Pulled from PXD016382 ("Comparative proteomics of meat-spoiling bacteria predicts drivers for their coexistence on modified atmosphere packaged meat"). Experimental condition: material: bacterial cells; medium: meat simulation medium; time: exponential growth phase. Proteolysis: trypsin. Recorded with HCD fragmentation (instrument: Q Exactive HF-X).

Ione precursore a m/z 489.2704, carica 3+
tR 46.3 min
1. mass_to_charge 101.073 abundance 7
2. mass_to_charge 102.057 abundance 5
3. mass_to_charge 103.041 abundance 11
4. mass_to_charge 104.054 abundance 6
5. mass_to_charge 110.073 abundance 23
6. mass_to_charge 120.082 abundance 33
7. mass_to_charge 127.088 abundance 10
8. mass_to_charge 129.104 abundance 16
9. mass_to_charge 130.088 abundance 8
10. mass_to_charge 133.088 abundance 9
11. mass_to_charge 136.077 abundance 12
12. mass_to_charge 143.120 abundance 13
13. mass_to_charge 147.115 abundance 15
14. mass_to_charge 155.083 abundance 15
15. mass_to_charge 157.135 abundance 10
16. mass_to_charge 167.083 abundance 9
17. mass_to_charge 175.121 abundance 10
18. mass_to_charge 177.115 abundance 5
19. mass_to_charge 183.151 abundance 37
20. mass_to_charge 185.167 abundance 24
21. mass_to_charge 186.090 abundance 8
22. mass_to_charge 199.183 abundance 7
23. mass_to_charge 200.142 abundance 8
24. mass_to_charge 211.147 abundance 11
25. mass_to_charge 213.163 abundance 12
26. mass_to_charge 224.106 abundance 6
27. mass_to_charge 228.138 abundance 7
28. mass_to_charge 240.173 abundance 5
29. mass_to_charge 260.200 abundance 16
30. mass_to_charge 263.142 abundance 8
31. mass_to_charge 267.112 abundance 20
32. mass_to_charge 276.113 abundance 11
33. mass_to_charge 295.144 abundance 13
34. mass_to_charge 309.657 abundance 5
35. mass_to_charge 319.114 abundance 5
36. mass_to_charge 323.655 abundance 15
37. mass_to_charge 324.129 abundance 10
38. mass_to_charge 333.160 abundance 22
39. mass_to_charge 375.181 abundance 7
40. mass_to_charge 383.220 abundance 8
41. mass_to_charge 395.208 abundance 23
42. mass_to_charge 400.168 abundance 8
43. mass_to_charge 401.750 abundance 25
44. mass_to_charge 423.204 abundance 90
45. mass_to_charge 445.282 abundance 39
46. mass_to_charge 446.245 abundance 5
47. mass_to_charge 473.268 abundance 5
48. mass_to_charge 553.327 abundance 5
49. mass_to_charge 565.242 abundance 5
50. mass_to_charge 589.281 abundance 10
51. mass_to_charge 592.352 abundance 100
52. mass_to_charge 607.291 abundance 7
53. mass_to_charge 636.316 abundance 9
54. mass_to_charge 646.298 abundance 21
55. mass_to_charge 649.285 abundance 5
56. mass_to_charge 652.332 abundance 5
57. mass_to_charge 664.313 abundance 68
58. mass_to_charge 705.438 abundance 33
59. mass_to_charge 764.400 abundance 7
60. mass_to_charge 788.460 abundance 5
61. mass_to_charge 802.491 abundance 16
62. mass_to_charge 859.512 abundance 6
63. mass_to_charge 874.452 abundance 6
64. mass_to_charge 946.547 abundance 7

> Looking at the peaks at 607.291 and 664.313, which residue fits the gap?
The gap comes to 57.022. The residue that fits is glycine (G), residue mass 57.021.

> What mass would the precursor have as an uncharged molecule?
Evaluating 3 × (m/z − 1.00728) gives 1464.789 Da.

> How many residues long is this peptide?
14 residues long.

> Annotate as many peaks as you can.
y1 at 147.115, y2 at 260.200, y4 at 445.282, y5 at 592.352, y6 at 705.438, y7 at 802.491, y7 2+ at 401.750, y8 at 859.512, y9 at 946.547, b2 at 267.112, b4 at 423.204, b6 at 607.291, b7 at 664.313, b9 at 874.452, y1-H2O at 129.104, y1-NH3 at 130.088, b6-H2O at 589.281, b6-H2O 2+ at 295.144, b7-H2O at 646.298, b7-H2O 2+ at 323.655, a4 at 395.208, a7 at 636.316, GP-CO internal at 127.088, GP internal at 155.083, PI-CO internal at 183.151, GQ internal at 186.090, PI internal at 211.147, FGQ internal at 333.160, IFGQ internal at 446.245, Imm-Q at 101.073, Imm-E at 102.057, Imm-H at 110.073, Imm-F at 120.082

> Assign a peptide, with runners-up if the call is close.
{"HEGVPSGPIFGQLK": 0.99}

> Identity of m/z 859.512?
m/z 859.512, ion y8, the last 8 residues (GPIFGQLK), charge 1+.

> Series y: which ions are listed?
y1, y2, y4, y5, y6, y7, y8 and y9.

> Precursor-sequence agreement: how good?
m/z (calc) = 489.2648; error = +11.5 ppm.

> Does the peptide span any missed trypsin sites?
No, none.